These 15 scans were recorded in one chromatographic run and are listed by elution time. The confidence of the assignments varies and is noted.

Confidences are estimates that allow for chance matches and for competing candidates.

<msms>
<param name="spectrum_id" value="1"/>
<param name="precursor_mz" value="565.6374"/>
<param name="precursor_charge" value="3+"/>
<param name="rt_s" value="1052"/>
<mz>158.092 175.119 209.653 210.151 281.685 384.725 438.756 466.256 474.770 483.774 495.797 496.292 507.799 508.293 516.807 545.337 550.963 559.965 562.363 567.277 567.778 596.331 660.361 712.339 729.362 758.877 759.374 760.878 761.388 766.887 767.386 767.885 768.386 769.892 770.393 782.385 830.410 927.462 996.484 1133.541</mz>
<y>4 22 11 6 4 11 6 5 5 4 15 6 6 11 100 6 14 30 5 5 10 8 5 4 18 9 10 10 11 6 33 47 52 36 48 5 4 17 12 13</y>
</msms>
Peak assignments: 175.119 y1 +R | 729.362 y6 | 830.410 y7 +T | 927.462 y8 +P | 996.484 y9 +S[Dehydrated] | 1133.541 y10 +H | 567.277 y10++ | 562.363 b2 +[TMTpro]-TR | 281.685 b2++ | 384.725 b4++ +HS[Dehydrated] | 483.774 b6++ +PT | 596.331 b8++ +PQ | 660.361 b9++ +Q | 158.092 y1-NH3 | 712.339 y6-NH3 | 545.337 b2-NH3 | 474.770 b6-H2O++ | 559.965 p-NH3+++
Peptide candidates:
1) [TMTpro]-TRHS[Dehydrated]PTPQQSNR	strong, 90%

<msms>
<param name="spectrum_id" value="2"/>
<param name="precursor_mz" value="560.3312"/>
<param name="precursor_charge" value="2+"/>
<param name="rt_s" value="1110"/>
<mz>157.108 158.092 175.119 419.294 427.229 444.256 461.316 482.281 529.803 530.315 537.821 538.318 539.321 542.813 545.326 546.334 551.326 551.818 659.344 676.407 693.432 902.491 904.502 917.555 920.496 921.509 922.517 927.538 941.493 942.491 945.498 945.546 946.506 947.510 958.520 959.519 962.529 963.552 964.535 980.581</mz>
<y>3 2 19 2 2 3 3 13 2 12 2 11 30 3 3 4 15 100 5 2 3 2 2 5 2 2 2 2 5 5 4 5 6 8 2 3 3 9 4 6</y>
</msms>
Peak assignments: none made
Peptide candidates: unknown

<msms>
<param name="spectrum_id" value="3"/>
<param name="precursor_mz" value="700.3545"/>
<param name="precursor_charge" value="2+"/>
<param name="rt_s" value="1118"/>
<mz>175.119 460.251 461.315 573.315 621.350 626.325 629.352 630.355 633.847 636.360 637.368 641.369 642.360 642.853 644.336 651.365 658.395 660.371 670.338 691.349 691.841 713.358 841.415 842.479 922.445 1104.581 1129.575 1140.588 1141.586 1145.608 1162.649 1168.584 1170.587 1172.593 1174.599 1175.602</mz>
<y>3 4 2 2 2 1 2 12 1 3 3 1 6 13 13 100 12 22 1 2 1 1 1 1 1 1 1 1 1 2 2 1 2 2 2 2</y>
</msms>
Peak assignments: 175.119 y1 +R | 460.251 y4 +PST | 644.336 y6 +PS | 461.315 b1 +[TMTpro]-R | 626.325 y6-H2O | 713.358 y7-H3PO4 | 841.415 y8-H3PO4 | 658.395 b3-H3PO4 | 842.479 b5-H3PO4 | 922.445 b5-H2O | 651.365 p-H3PO4++ | 691.349 p-H2O++ | 691.841 p-NH3++
Peptide candidates:
1) [TMTpro]-RQS[Phospho]PSPSTR	very strong, 98%

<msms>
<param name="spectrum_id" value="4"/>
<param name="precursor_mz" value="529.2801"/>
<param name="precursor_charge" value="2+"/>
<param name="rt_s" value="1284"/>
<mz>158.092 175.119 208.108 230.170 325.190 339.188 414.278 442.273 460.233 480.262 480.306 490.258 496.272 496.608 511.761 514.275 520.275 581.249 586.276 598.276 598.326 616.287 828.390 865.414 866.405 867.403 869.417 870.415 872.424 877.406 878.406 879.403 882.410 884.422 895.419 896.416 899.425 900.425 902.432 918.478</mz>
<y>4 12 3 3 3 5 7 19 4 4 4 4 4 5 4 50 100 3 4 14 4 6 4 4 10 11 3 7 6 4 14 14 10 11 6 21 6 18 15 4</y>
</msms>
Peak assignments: 175.119 y1 +R | 460.233 y4 +PMG | 616.287 y6 +S[Dehydrated]S | 442.273 b1 +[TMTpro]-H | 598.326 b3 +S[Dehydrated]S | 158.092 y1-NH3 | 598.276 y6-H2O | 339.188 b4-H2O++ | 414.278 a1 | 520.275 p-H2O++
Peptide candidates:
1) [TMTpro]-HS[Dehydrated]SPMGR	weak, 45%
2) [TMTpro]-HSS[Dehydrated]PMGR	weak, 45%
Same sequence; the site is what is uncertain.

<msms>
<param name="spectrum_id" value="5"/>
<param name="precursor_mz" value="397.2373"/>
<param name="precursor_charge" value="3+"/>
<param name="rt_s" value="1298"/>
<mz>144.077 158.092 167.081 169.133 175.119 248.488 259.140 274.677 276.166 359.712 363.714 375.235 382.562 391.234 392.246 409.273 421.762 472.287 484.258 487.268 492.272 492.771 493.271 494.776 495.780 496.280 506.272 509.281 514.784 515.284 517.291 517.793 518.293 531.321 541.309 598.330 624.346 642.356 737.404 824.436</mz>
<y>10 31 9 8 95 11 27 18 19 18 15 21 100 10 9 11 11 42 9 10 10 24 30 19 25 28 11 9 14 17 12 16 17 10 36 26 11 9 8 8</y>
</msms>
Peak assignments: 175.119 y1 +R | 276.166 y2 +T | 375.235 y3 +V | 472.287 y4 +P | 541.309 y5 +S[Dehydrated] | 642.356 y6 +T | 392.246 b1 +[TMTpro]-S | 274.677 b2++ +R | 359.712 b4++ +TS[Dehydrated] | 158.092 y1-NH3 | 259.140 y2-NH3 | 624.346 y6-H2O | 531.321 b2-NH3 | 391.234 p-H2O+++ | 167.081 int(S[Dehydrated]P)
Peptide candidates:
1) [TMTpro]-SRTS[Dehydrated]PVTR	strong, 85%
2) [TMTpro]-SRT[Dehydrated]SPVTR	very weak, 5%
Same sequence; the site is what is uncertain.

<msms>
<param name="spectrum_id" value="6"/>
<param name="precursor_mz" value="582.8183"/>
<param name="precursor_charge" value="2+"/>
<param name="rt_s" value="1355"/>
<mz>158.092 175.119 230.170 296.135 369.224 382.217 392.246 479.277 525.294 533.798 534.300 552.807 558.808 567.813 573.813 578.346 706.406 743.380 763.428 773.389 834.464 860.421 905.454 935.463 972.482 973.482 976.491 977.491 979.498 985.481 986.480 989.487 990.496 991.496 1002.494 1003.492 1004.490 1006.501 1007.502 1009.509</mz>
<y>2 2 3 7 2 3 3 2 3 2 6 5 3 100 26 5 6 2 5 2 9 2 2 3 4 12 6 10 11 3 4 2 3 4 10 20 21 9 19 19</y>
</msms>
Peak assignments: 175.119 y1 +R | 773.389 y8 | 392.246 b1 +[TMTpro]-S | 479.277 b2 +S | 578.346 b3 +V | 706.406 b4 +Q | 763.428 b5 +G | 834.464 b6 +A | 158.092 y1-NH3 | 973.482 b8-NH3 | 573.813 p-H2O++
Peptide candidates:
1) [TMTpro]-SSVQGASS[Dehydrated]R	weak, 45%
2) [TMTpro]-SSVQGAS[Dehydrated]SR	weak, 45%
Same sequence; the site is what is uncertain.

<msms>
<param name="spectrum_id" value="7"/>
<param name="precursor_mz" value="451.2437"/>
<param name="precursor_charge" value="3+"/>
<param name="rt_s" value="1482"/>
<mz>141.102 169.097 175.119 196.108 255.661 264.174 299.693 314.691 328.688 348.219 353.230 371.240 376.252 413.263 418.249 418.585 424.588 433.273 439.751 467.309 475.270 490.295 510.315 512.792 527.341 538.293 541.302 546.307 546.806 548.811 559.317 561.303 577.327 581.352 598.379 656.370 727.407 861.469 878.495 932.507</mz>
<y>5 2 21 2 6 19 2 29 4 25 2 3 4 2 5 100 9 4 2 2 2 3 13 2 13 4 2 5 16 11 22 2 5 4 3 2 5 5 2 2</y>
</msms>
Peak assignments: 175.119 y1 +R | 527.341 y4 +PVR | 264.174 y4++ | 598.379 y5 +A | 299.693 y5++ | 348.219 y6++ +P | 376.252 b1 +[TMTpro]-A | 433.273 b2 +G | 490.295 b3 +G | 413.263 y3-NH3 | 510.315 y4-NH3 | 255.661 y4-NH3++ | 581.352 y5-NH3 | 878.495 y9-H3PO4 | 439.751 y9-H3PO4++ | 559.317 b4-H3PO4 | 656.370 b5-H3PO4 | 727.407 b6-H3PO4 | 418.585 p-H3PO4+++ | 141.102 int(PA-CO) | 169.097 int(PA) | 353.230 int(PVR)
Peptide candidates:
1) [TMTpro]-AGGS[Phospho]PAPVRR	very strong, 99%

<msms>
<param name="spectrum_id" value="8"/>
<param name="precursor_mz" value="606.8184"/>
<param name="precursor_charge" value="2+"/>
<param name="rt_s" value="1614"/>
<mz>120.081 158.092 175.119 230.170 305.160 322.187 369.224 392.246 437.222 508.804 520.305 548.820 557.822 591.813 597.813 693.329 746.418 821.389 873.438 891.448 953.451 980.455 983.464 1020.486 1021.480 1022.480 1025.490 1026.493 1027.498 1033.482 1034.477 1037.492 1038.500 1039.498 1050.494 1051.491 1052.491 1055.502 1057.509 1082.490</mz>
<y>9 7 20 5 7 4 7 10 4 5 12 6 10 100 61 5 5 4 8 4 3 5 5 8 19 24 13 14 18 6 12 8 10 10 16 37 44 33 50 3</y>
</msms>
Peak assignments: 175.119 y1 +R | 322.187 y2 +F | 693.329 y6 | 821.389 y7 +Q | 392.246 b1 +[TMTpro]-S | 520.305 b2 +Q | 891.448 b6 | 158.092 y1-NH3 | 305.160 y2-NH3 | 873.438 b6-H2O | 1021.480 b7-NH3 | 597.813 p-H2O++ | 120.081 F immonium | 1022.480 b7-NH3 iso1
Peptide candidates:
1) [TMTpro]-SQSS[Dehydrated]SQFR	very weak, 30%
2) [TMTpro]-SQSSS[Dehydrated]QFR	very weak, 30%
3) [TMTpro]-SQS[Dehydrated]SSQFR	very weak, 30%
Same sequence; the site is what is uncertain.

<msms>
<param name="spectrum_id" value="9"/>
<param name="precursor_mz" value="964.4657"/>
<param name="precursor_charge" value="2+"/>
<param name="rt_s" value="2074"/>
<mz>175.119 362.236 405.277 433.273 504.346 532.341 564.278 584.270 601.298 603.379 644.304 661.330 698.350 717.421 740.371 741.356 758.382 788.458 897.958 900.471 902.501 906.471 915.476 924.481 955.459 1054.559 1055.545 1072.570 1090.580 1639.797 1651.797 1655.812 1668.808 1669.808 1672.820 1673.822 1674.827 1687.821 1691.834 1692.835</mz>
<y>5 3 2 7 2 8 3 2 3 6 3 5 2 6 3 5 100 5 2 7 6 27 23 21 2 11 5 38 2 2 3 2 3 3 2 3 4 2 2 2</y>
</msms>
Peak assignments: 175.119 y1 +R | 564.278 y4 +PYE | 661.330 y5 +P | 758.382 y6 +P | 362.236 b1 +[TMTpro]-G | 433.273 b2 +A | 532.341 b3 +V | 603.379 b4 +A | 717.421 b5 +N | 788.458 b6 +A | 902.501 b7 +N | 644.304 y5-NH3 | 740.371 y6-H2O | 741.356 y6-NH3 | 1072.570 b9-H3PO4 | 405.277 a2 | 504.346 a3 | 915.476 p-H3PO4++ | 955.459 p-H2O++ | 584.270 int(PPPYE)
Peptide candidates:
1) [TMTpro]-GAVANANST[Phospho]PPPYER	moderate, 80%
2) [TMTpro]-GAVANANS[Phospho]TPPPYER	very weak, 20%
Same sequence; the site is what is uncertain.

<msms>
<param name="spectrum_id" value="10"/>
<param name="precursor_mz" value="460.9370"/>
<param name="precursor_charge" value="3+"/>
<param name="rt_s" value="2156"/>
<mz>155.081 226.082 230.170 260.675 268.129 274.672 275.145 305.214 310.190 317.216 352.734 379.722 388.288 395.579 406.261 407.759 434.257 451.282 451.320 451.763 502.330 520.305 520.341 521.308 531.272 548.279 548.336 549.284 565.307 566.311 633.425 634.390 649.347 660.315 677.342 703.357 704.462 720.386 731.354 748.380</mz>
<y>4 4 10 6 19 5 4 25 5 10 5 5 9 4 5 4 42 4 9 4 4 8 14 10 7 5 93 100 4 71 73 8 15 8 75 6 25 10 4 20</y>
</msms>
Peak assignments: 451.320 y1 +K[TMTpro] | 520.341 y2 +S[Dehydrated] | 260.675 y2++ | 633.425 y3 +L | 317.216 y3++ | 704.462 y4 +A | 352.734 y4++ | 434.257 b1 +[TMTpro]-E | 549.284 b2 +D | 677.342 b3 +Q | 748.380 b4 +A | 502.330 y2-H2O | 407.759 y5-H2O++ | 531.272 b2-H2O | 660.315 b3-NH3 | 731.354 b4-NH3 | 406.261 a1 | 649.347 a3 | 720.386 a4 | 305.214 intact tag
Peptide candidates:
1) [TMTpro]-EDQALS[Dehydrated]K[TMTpro]	strong, 90%

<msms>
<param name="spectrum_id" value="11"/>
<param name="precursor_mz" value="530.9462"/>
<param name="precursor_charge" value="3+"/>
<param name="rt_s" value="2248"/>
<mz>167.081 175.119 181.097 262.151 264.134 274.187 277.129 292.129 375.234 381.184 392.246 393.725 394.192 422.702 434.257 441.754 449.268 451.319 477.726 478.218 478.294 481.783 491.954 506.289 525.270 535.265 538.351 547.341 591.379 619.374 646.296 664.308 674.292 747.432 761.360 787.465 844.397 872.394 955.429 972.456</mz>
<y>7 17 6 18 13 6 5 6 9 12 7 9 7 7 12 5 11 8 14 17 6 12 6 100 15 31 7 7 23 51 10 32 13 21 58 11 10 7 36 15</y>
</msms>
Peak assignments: 175.119 y1 +R | 262.151 y2 +S | 375.234 y3 +L | 535.265 y4 +C[Carbamidomethyl] | 664.308 y5 +E | 761.360 y6 +P | 381.184 y6++ | 844.397 y7 +T[Dehydrated] | 422.702 y7++ | 972.456 y8 +Q | 392.246 b1 +[TMTpro]-S | 449.268 b2 +G | 506.289 b3 +G | 619.374 b4 +L | 747.432 b5 +Q | 646.296 y5-H2O | 955.429 y8-NH3 | 477.726 y8-H2O++ | 478.218 y8-NH3++ | 478.294 a3 | 591.379 a4 | 525.270 p-NH3+++ | 181.097 int(T[Dehydrated]P)
Peptide candidates:
1) [TMTpro]-SGGLQT[Dehydrated]PEC[Carbamidomethyl]LSR	strong, 90%

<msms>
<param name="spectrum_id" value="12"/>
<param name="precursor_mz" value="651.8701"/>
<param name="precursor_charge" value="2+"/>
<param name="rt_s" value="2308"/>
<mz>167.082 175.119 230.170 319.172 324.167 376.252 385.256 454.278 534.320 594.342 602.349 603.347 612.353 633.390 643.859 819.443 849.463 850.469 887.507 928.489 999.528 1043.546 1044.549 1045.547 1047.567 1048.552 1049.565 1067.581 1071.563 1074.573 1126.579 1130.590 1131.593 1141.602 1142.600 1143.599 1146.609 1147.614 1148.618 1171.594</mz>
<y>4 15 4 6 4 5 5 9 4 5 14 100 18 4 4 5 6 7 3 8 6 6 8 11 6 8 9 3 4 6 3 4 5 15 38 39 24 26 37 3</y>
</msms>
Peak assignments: 175.119 y1 +R | 454.278 y4 +LS[Dehydrated]P | 376.252 b1 +[TMTpro]-A | 534.320 b3 +SA | 633.390 b4 +V | 849.463 b6 +SE | 324.167 y3-NH3
Peptide candidates:
1) [TMTpro]-ASAVSELS[Dehydrated]PR	very weak, 35%
2) anything else	moderate, 65%

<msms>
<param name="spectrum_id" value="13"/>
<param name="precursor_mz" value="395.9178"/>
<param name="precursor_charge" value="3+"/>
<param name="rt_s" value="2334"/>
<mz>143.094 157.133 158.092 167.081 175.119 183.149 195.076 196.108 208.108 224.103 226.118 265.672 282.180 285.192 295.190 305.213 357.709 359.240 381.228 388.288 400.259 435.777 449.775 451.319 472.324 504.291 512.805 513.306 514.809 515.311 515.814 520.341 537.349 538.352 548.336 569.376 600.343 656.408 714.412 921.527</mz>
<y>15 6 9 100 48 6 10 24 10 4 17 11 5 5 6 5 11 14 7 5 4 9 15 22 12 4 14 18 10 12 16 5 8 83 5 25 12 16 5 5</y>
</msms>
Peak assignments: 175.119 y1 +R | 359.240 y3 +AI | 472.324 y4 +L | 569.376 y5 +P | 285.192 y5++ | 656.408 y6 +S | 265.672 b2++ +[TMTpro]-S[Dehydrated]R | 449.775 b6++ | 158.092 y1-NH3 | 513.306 b2-NH3 | 600.343 b3-NH3 | 282.180 int(PLA) | 305.213 intact tag
Peptide candidates:
1) [TMTpro]-S[Dehydrated]RSPLAIR	strong, 90%

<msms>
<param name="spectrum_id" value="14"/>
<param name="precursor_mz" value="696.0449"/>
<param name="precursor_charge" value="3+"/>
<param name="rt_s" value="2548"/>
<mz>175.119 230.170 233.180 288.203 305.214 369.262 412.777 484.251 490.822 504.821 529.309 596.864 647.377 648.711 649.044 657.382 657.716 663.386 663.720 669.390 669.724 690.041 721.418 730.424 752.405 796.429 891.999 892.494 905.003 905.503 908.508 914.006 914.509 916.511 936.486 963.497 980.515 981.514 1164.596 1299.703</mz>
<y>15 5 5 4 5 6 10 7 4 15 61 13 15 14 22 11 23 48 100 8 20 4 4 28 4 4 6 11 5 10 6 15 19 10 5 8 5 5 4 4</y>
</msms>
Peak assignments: 175.119 y1 +R | 288.203 y2 +L | 529.309 y5 +PGS | 369.262 b1++ +[TMTpro]-K[TMTpro] | 412.777 b2++ +S | 504.821 b4++ +PS | 596.864 b6++ +PS | 796.429 y8-H3PO4 | 980.515 y10-H3PO4 | 1164.596 y12-H3PO4 | 730.424 b9-H3PO4++ | 663.386 p-H3PO4+++ | 690.041 p-H2O+++ | 305.214 intact tag | 663.720 p-H3PO4+++ iso1 | 981.514 y10-H3PO4 iso1
Peptide candidates:
1) [TMTpro]-K[TMTpro]SPSPSPTS[Phospho]PGSLR	strong, 90%
2) [TMTpro]-K[TMTpro]SPSPSPT[Phospho]SPGSLR	very weak, 5%
Same sequence; the site is what is uncertain.

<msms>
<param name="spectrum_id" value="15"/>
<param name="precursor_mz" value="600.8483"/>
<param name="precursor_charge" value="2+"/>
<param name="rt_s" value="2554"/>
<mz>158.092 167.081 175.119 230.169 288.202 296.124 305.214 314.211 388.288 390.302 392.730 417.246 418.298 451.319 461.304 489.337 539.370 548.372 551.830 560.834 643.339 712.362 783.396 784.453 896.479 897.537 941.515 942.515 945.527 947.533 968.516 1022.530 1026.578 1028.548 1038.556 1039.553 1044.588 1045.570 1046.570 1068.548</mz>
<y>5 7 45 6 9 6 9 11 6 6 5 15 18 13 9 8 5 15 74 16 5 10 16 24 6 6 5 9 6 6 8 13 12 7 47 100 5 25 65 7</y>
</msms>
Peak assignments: 175.119 y1 +R | 417.246 y3 +LE | 643.339 y5 +PE | 712.362 y6 +S[Dehydrated] | 783.396 y7 +A | 418.298 b1 +[TMTpro]-L | 489.337 b2 +A | 784.453 b5 +S[Dehydrated]PE | 897.537 b6 +L | 1026.578 b7 +E | 158.092 y1-NH3 | 390.302 a1 | 296.124 int(S[Dehydrated]PE) | 305.214 intact tag
Peptide candidates:
1) [TMTpro]-LAS[Dehydrated]PELER	strong, 90%

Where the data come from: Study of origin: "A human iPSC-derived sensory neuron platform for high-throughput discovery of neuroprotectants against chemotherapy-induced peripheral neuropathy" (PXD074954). The analysed material came from Homo sapiens. Sample conditions: run type: fraction series; extract: Fe-NTA phosphopeptide enrichment; fraction: 21. Protease used: trypsin. Acquisition: HCD on Orbitrap Ascend.